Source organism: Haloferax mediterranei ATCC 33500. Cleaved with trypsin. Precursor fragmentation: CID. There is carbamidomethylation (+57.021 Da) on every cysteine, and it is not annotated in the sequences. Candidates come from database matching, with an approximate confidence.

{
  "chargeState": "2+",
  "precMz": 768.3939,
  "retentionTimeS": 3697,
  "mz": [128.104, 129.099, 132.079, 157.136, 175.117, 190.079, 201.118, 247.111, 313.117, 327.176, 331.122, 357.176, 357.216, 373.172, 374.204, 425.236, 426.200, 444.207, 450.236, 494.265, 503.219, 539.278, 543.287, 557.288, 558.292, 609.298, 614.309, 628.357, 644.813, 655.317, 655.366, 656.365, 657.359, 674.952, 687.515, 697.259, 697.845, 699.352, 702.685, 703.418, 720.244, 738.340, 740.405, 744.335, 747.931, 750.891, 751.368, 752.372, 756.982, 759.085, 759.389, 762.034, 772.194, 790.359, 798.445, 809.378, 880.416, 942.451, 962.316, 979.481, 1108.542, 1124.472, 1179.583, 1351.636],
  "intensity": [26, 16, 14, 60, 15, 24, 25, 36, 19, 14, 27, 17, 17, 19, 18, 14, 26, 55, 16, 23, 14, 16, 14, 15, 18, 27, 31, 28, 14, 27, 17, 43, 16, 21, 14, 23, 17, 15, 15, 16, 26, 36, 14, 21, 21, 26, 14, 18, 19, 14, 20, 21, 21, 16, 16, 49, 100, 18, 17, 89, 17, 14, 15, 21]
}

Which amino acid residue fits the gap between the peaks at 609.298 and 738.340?
The step is 129.042; glutamate (E) has residue mass 129.043 and matches it.

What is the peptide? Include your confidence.
#1 ALDGSLVAAEDGVYR, 0.99

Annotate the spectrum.
| m/z | ion |
|---|---|
| 175.117 | y1 |
| 494.265 | y4 |
| 609.298 | y5 |
| 738.340 | y6 |
| 809.378 | y7 |
| 880.416 | y8 |
| 979.481 | y9 |
| 1179.583 | y11 |
| 1351.636 | y13 |
| 357.176 | b4 |
| 444.207 | b5 |
| 557.288 | b6 |
| 656.365 | b7 |
| 798.445 | b9 |
| 426.200 | b5-H2O |
| 539.278 | b6-H2O |
| 157.136 | a2 |
| 759.389 | prec-H2O 2+ |
| 373.172 | internal LDGS |

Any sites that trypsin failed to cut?
No.

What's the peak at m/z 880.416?
Ion y8 is the peak at m/z 880.416: the last 8 residues (AAEDGVYR), charge 1+.